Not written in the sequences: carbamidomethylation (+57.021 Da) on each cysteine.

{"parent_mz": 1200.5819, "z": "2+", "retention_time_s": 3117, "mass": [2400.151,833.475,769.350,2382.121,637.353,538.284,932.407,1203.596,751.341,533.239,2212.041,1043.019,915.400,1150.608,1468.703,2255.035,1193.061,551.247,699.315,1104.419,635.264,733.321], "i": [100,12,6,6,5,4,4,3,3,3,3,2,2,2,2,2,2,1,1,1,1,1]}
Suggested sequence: TSQFSFAYGDFSQTPVVDYIK (fairly confident)
Mods: none; Formula: C112H158N24O35; Calculated monoisotopic mass: 2399.1321 Da; Error: +7.1 ppm; Cleavages seen: 7 of 20; Protein: TonB-dependent receptor, plug (Fjoh_4916, A5FA54); Position in protein: 468-488; Precursor neutral mass: 2399.149 Da
Fragment assignments: y7 833.48 | b7 769.35 | y5 637.35 | y4 538.28 | b8 932.41 | b7-18 751.34 | b5-18 533.24 | y19 2212.04 | b8-17 915.40 | y13 1468.70 | b5 551.25

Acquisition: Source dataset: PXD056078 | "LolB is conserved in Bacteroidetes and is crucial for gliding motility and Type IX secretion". The analysed material came from Flavobacterium johnsoniae. For digestion, trypsin was used. The measurements were made on timsTOF Pro.